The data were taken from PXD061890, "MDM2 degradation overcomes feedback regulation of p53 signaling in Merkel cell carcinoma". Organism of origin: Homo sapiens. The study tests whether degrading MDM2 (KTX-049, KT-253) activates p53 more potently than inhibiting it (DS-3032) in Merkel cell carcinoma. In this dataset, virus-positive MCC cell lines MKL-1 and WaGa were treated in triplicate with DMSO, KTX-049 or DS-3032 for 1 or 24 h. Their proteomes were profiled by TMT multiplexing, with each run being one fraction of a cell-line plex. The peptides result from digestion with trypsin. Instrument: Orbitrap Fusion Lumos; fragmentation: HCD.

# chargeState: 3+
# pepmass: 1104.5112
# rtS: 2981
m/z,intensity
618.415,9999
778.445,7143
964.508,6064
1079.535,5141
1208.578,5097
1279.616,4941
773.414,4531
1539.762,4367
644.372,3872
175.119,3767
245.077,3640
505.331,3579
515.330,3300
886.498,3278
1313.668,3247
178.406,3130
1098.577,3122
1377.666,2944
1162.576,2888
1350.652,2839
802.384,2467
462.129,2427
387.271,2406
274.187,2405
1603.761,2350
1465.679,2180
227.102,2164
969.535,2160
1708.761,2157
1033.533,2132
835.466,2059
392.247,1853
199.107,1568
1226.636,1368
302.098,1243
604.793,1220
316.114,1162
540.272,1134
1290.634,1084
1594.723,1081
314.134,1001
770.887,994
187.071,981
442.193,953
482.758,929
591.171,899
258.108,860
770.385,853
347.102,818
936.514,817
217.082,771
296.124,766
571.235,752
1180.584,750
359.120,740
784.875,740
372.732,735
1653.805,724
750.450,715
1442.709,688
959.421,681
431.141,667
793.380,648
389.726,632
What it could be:
1. (tmtpro)-SLLC(cam)GEDEAADENPESQEM(ox)LEEQLVR (near certain, 99%)
Mods: a TMTpro tag on the N-terminus, carbamidomethylation on C4 and oxidation on M19; Share of listed intensity explained: 93%; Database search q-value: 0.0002; Protein match: Exportin-5 (XPO5, Q9HAV4); Residues: 938-963; Observed mass: 3310.512 Da
Identified fragments: y1 175.119; internal GE 187.071; internal PE-CO 199.107; internal ES 217.082; internal PE 227.102; internal ED 245.077; internal QE 258.108; y2 274.187; internal PES-H2O 296.124; internal GED 302.098; internal PES 314.134; internal DEA 316.114; internal C(cam)GE 347.102; internal DEN 359.120; y3 387.271; b1 392.247; internal GEDE 431.141; internal PESQ 442.193; internal C(cam)GED 462.129; b2 505.331; y4 515.330; internal PESQE 571.235; b3 618.415; y5 644.372; a4 750.450; y13-CH4SO++ 770.385; y13-CH4SO++ 13C 770.887; y6 773.414; b4 778.445; y13-H2O++ 793.380; y13++ 802.384; b5 835.466; y7 886.498; a6 936.514; b6 964.508; y8-CH4SO 969.535; y8 1033.533; b7 1079.535; y9-CH4SO 1098.577; y9 1162.576; a8 1180.584; b8 1208.578; y10-CH4SO 1226.636; b9 1279.616; y10 1290.634; y11-CH4SO 1313.668; b10 1350.652; y11 1377.666; y12-CH4SO 1442.709; b11 1465.679; y13-CH4SO 1539.762; b12 1594.723; y13 1603.761; y14-CH4SO 1653.805; b13 1708.761